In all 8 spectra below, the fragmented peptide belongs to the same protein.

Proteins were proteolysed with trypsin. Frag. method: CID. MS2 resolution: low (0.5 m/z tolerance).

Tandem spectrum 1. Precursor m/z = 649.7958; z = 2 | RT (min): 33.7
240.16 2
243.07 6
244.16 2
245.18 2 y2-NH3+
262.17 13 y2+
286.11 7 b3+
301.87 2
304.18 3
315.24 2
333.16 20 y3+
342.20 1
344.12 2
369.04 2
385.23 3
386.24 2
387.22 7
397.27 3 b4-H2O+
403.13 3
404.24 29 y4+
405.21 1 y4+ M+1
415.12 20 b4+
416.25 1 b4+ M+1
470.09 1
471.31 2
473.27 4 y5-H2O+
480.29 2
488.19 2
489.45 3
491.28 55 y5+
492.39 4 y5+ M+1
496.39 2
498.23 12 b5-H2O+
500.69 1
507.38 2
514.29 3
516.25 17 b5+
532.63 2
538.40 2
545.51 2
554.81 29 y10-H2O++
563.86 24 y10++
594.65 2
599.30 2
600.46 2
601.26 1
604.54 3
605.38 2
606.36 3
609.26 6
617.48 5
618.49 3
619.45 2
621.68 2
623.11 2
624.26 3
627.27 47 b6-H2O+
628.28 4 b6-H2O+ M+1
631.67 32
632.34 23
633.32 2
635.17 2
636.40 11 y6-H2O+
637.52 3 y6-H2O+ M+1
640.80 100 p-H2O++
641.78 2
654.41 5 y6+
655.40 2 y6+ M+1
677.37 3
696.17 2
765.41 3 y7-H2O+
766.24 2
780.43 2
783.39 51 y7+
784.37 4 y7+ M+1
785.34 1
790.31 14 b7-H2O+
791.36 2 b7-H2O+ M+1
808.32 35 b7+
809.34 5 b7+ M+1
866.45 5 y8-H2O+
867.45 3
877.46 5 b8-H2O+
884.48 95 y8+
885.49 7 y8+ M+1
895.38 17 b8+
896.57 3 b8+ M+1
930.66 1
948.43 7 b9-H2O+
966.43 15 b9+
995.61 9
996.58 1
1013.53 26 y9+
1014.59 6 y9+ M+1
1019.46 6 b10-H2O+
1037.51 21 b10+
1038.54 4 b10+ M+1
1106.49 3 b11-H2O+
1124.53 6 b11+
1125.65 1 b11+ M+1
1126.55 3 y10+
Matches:
#1 GDIETEYSAASR (very strong, 99%)

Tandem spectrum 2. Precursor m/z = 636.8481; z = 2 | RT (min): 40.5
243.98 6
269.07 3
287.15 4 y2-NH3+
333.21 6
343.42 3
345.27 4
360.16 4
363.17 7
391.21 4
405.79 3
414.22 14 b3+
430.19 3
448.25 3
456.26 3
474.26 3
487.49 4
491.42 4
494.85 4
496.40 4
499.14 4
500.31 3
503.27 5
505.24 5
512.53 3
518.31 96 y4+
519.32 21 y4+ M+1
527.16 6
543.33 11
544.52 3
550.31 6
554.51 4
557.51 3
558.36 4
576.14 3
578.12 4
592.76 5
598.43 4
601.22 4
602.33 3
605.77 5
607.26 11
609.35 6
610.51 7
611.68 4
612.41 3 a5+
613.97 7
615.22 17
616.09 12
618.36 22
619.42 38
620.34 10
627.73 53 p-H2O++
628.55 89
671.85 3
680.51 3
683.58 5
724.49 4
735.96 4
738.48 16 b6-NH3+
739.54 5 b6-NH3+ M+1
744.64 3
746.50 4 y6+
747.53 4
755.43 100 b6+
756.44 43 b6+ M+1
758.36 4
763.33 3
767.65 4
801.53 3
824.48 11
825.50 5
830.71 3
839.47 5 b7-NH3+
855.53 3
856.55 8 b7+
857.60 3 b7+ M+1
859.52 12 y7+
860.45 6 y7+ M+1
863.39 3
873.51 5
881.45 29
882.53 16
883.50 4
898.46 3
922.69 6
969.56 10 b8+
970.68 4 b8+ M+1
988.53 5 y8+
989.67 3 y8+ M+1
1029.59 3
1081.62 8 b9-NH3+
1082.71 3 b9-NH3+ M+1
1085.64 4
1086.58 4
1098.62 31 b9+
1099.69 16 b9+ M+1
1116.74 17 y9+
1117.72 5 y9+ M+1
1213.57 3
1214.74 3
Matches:
#1 RQELLDTIER (very strong, 99%)

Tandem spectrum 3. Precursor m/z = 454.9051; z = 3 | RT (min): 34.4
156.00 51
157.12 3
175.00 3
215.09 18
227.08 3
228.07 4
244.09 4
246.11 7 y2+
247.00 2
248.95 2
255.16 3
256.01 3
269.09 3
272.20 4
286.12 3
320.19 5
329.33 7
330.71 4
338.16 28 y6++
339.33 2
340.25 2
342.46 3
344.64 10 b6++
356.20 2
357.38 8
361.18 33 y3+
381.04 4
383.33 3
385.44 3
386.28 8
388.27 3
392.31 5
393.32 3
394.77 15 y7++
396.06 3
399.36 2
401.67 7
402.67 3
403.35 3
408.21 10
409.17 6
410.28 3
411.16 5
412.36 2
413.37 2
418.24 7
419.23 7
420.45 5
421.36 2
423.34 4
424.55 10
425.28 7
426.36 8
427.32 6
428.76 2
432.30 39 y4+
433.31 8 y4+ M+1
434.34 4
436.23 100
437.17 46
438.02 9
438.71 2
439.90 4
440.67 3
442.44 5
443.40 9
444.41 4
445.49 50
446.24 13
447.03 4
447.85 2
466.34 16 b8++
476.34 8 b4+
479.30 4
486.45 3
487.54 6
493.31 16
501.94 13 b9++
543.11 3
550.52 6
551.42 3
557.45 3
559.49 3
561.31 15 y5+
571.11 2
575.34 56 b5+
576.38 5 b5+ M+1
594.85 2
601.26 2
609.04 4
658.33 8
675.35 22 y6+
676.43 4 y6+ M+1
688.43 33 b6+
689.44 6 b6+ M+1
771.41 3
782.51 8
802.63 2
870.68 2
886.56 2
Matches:
#1 KAEFVINEADAR (very strong, 99%)

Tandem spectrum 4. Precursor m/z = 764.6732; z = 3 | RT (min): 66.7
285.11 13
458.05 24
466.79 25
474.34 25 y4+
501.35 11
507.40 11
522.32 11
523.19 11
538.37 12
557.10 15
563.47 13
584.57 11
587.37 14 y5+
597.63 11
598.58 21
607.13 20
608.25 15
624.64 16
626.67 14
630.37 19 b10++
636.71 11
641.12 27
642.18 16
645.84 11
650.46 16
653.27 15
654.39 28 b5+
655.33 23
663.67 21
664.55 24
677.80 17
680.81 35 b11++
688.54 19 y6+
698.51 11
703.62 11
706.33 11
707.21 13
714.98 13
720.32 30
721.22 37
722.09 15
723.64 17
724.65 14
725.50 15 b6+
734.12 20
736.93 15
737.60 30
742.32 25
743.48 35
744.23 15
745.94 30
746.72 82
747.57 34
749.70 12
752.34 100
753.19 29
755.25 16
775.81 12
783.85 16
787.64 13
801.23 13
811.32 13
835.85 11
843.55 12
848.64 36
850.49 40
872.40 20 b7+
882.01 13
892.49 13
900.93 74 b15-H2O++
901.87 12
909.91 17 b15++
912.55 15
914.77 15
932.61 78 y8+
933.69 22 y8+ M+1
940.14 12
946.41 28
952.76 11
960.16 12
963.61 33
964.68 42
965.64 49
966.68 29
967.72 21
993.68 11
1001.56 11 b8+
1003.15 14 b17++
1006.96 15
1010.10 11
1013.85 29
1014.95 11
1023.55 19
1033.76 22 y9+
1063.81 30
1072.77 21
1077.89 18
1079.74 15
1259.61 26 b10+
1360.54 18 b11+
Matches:
#1 TM(+15.99)FEEAM(+15.99)EEETPFTIGELR (very strong, 99%)

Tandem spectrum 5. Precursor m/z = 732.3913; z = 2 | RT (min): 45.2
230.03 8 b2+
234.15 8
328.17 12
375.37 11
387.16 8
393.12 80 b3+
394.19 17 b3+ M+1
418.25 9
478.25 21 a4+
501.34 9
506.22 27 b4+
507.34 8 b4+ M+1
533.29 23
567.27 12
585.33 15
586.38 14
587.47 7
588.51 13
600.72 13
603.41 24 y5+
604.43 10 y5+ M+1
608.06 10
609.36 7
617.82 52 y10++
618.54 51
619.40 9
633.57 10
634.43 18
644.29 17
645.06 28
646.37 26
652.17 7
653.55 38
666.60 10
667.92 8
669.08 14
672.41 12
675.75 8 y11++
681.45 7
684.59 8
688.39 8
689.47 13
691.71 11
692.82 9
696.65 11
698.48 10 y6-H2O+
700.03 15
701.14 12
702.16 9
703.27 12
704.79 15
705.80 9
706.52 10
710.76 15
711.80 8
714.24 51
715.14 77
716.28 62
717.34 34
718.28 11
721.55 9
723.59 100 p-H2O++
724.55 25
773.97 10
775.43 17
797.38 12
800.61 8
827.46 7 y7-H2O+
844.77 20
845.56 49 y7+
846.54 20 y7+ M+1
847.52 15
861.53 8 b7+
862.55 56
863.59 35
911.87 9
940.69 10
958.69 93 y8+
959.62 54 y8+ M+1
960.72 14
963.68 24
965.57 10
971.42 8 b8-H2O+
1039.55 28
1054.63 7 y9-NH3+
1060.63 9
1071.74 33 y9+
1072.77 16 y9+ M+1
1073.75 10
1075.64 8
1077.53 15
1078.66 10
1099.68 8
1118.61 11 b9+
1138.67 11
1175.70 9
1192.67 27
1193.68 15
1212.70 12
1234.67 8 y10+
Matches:
#1 NDYILELQEAKK (very strong, 99%)

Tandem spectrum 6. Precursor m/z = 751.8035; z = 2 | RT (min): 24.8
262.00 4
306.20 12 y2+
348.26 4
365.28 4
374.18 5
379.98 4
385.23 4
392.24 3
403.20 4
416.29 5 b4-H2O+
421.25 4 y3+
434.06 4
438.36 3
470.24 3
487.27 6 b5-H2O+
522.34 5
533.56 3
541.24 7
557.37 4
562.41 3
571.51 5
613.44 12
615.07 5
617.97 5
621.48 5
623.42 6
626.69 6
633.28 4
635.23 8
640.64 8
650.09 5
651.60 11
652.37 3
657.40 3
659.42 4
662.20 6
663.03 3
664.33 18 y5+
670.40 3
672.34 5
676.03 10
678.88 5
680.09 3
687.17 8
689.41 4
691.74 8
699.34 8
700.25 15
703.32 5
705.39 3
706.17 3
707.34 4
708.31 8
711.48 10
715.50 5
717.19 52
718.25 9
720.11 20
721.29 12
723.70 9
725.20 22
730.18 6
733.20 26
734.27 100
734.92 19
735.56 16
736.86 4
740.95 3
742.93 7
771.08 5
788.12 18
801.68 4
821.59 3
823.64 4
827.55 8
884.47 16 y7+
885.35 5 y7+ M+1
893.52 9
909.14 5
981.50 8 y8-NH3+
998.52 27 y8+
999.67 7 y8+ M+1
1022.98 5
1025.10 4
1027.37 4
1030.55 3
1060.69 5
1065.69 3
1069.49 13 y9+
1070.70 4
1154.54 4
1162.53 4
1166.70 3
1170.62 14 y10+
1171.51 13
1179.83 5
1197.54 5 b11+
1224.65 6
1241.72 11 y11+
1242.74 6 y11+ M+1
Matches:
#1 NM(+15.99)ATANGYQDDMR (very strong, 99%)

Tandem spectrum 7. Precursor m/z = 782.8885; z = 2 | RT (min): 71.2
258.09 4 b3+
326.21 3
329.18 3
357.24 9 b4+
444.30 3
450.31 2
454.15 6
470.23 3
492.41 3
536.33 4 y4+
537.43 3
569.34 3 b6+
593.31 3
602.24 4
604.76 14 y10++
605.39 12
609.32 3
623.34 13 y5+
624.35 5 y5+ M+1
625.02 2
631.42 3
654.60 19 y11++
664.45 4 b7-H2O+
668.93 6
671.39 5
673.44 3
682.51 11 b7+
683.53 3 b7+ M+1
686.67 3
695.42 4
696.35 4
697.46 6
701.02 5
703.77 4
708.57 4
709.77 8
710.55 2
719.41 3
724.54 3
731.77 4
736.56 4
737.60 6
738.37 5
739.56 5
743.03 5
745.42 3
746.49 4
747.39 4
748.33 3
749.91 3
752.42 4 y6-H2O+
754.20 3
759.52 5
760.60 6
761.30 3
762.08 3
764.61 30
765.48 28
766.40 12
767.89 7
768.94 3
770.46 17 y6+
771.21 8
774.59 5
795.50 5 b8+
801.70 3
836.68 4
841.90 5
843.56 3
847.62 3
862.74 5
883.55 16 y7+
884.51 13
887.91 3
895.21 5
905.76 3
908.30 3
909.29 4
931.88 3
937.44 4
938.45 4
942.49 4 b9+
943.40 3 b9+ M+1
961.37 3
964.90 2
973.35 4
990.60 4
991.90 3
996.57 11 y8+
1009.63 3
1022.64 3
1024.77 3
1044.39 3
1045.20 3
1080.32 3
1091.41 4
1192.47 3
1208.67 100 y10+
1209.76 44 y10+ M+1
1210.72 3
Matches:
#1 AGEVPDILFSETMR (very strong, 99%)

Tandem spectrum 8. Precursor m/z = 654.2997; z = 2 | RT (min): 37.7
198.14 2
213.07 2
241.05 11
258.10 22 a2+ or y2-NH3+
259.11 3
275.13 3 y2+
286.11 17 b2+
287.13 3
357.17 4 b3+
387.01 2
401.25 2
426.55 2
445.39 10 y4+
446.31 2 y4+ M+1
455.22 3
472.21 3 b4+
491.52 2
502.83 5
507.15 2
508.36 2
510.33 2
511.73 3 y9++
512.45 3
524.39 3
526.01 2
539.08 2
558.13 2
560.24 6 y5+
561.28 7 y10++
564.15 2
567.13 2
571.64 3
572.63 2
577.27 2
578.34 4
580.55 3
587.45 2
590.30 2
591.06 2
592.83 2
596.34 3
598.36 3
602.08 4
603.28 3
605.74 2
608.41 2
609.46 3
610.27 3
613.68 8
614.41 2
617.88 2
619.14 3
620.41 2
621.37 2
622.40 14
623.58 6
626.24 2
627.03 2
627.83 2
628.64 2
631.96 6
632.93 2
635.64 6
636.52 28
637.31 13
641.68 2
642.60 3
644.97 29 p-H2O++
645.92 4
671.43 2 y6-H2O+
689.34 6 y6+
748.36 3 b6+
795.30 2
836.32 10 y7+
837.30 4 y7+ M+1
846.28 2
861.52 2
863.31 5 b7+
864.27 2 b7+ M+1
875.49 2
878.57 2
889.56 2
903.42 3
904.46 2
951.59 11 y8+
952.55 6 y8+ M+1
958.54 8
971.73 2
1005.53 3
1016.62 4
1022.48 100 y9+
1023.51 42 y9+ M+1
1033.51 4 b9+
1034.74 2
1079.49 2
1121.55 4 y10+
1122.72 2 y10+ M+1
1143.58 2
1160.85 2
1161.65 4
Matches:
#1 WVADM(+15.99)EDGLQK (very strong, 99%)

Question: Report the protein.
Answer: DUF4132 domain-containing protein (SAMN02745229_02635, A0A1M5ZTS7, Butyrivibrio fibrisolvens).